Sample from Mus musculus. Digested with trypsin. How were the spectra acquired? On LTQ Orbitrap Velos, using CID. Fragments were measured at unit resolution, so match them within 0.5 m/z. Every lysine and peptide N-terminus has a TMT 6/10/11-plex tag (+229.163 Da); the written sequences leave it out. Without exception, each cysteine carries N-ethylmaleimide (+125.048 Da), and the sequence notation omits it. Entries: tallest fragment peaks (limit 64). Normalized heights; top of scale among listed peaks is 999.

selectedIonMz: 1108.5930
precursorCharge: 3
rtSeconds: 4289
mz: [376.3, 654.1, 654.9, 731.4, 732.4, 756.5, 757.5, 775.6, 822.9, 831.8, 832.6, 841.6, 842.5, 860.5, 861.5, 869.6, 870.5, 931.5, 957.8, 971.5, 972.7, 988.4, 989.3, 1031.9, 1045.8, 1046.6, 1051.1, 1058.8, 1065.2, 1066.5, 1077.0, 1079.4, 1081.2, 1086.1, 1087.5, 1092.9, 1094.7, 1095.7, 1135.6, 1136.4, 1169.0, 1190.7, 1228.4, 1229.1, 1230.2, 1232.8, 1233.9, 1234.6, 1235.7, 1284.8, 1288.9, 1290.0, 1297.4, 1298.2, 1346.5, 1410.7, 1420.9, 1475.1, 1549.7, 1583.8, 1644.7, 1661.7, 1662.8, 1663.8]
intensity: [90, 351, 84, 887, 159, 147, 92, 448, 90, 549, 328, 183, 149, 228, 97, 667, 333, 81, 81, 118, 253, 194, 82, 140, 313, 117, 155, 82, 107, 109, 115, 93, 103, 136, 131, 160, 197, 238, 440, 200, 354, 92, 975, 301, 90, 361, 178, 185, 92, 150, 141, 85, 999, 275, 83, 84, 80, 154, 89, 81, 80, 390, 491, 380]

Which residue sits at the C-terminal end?
Lysine (K).

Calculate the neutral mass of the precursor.
Take the m/z, subtract 1.00728, multiply what remains by 3, and you get 3322.757 Da.

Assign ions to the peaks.
mz,ion
376.3,y1 +K
731.4,y4 +PEE
860.5,y5 +E
988.4,y6 +Q
1135.6,y7 +F
1234.6,y8 +V
1661.7,y12
1228.4,y20 2+
1284.8,y21 2+ +L
756.5,b5
869.6,b6 +L
1094.7,b9 +PGA
654.1,b11 2+ +PD
1420.9,b12 +N
1549.7,b13 +E
775.6,b13 2+
1662.8,b14 +L
1045.8,b18 2+
1169.0,b20 2+ +VF
1232.8,b21 2+ +Q
1297.4,b22 2+ +E
1410.7,b24 2+ +PE
1475.1,b25 2+ +E
971.5,y6-NH3
1644.7,y12-NH3
822.9,b14-H2O 2+
1086.1,b19-H2O 2+
841.6,a6
831.8,b14 2+ or y12 2+
732.4,y4 iso1
757.5,b5 iso1
861.5,y5 iso1
870.5,b6 iso1
989.3,y6 iso1
1136.4,y7 iso1
1235.7,y8 iso1
1663.8,b14 iso1

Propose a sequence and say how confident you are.
RVSAILPGAPDNELPSNEVFQEPEEK - 99%